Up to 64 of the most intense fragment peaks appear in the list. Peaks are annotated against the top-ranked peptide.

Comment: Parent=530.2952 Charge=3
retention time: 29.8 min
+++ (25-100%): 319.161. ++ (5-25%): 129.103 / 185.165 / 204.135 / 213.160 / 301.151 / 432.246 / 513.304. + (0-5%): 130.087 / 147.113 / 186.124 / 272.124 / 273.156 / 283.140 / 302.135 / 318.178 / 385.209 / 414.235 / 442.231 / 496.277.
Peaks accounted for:
  147.113 y1+ +K
  129.103 y1-H2O+
  130.087 y1-NH3+
Possible sequences: {"TGEVSKDISFLHKK": "tentative, 60%"}

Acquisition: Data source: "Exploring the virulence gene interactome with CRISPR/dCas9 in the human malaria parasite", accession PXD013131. Organism: Plasmodium falciparum 3D7. Recorded for this sample: strain: 3D7. Protease for the digest: trypsin. Fragment spectra were generated by HCD and measured on Q Exactive HF-X.